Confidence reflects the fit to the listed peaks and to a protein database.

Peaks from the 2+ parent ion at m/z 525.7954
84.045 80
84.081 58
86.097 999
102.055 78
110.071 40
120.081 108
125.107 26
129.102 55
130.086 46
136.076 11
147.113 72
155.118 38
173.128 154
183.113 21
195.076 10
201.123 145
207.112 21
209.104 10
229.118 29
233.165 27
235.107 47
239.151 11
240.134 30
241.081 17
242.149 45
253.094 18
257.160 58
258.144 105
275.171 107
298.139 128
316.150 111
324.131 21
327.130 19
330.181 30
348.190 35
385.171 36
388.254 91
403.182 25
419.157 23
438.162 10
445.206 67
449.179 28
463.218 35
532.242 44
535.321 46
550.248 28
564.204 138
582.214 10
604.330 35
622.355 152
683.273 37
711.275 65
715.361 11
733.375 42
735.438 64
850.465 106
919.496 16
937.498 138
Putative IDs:
1. LSDISFIQK (0.99)
Error: +0.5 ppm
Cleavages seen: 8 of 8
Observed mass: 1049.576 Da
Stretches of unproven order: none
Peak identities:
84.05	Q-NH3 immonium
84.08	K-NH3 immonium
86.10	L/I immonium
120.08	F immonium
129.10	y1-H2O+
130.09	y1-NH3+
147.11	y1+
173.13	a2+
183.11	b2-H2O+
201.12	b2+
207.11	int(SF-CO)
229.12	int(DI)
235.11	int(SF)
242.15	int(IQ)
257.16	y2-H2O+
258.14	y2-NH3+
275.17	y2+
298.14	b3-H2O+
316.15	b3+
330.18	int(ISF-H2O)
348.19	int(ISF)
388.25	y3+
403.18	int(SDIS)
463.22	int(DISF)
535.32	y4+
622.36	y5+
735.44	y6+
850.47	y7+
937.50	y8+

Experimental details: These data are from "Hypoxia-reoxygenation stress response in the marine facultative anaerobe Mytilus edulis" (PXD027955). The material is from Mytilus edulis. Experimental condition: material: digestive gland mitochondria; extract: phosphoprotein enrichment; treatment: hypoxia-reoxygenation (10 min anoxia, 15 min reoxygenation). The proteins had been digested by trypsin. The experiment used Q Exactive as its mass spectrometer.